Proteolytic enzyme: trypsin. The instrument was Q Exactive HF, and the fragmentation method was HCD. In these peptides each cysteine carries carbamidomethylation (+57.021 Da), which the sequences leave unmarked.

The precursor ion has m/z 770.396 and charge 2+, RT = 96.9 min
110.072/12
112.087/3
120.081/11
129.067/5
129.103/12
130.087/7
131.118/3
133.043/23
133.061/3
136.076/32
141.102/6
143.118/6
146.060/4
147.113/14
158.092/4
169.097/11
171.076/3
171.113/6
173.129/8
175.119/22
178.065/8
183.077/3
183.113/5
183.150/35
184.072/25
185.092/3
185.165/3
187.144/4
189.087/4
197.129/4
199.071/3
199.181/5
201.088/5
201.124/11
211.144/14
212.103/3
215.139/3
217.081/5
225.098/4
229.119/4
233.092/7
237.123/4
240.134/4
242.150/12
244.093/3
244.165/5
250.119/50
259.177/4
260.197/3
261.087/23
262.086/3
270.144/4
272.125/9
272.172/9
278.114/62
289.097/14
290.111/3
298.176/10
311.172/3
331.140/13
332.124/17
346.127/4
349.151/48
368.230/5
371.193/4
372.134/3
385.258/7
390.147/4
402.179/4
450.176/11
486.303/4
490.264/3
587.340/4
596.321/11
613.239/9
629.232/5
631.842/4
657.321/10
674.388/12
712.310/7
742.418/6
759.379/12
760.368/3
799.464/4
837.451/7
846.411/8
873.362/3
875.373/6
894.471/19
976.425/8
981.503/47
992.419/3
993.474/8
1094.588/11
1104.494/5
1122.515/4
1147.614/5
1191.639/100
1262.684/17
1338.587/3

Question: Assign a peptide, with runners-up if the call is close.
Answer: NYAPISGYSTTPLR
Conf.: 99%
Lower-ranked matches: none found

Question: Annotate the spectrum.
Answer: {"imm R-NH3": 112.087, "imm Y": 136.076, "AP-CO internal": 141.102, "y(1)-NH3": 158.092, "AP internal": 169.097, "ST-H2O internal": 171.076, "IS-CO internal": 173.129, "y(1)": 175.119, "IS-H2O internal": 183.113, "PI-CO internal": 183.150, "ST internal": 189.087, "IS internal": 201.124, "PI internal": 211.144, "a(2)": 250.119, "b(2)-NH3": 261.087, "b(2)": 278.114, "PIS internal": 298.176, "b(3)-H2O": 331.140, "b(3)-NH3": 332.124, "b(3)": 349.151, "y(3)-NH3": 368.230, "y(3)": 385.258, "y(4)": 486.303, "y(11)^2+": 596.321, "y(12)^2+": 631.842, "y(6)": 674.388, "y(7)": 837.451, "y(8)": 894.471, "y(9)": 981.503, "y(10)": 1094.588, "y(11)": 1191.639, "y(12)": 1262.684}

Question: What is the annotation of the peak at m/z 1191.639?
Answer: m/z 1191.639 is assigned as y(11), that is, the last 11 residues (PISGYSTTPLR), charge 1+.

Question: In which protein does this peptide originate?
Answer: MARVEL domain-containing protein (C39H7.4, Q18550, Caenorhabditis elegans), residues 89 to 102.

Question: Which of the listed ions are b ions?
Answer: b2 and b3.